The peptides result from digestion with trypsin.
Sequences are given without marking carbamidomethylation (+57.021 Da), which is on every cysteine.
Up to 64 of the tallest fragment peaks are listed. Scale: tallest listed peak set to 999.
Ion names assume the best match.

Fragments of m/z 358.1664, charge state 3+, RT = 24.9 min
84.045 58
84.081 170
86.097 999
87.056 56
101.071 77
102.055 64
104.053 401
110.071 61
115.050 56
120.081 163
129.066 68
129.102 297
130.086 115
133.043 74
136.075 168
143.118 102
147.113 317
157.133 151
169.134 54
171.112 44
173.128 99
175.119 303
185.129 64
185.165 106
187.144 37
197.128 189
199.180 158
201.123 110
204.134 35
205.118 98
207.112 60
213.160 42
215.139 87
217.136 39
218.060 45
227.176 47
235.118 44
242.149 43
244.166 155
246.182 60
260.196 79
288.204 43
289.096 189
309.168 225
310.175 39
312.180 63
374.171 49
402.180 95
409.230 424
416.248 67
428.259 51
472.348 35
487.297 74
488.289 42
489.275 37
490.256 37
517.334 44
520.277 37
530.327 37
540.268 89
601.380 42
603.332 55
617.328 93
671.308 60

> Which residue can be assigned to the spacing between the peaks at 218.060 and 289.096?
Subtraction gives 71.036, which matches the residue mass of alanine (A) (71.037).

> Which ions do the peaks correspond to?
L/I immonium 86.097, M immonium 104.053, H immonium 110.071, a1 133.043, y1 175.119, y3^2+ 205.118, b2 218.060, int GAL 242.149, b3 289.096, y2 312.180, b4 402.180, y3 409.230, y4 540.268, y5 671.308

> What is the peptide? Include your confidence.
- CGALMMPHR, secure

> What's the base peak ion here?
The m/z 86.097 peak is L/I immonium, meaning the immonium ion of leucine or isoleucine.

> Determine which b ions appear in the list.
b2, b3 and b4.

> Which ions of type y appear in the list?
y1, y2, y3, y4 and y5.

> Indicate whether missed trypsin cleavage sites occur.
None were missed.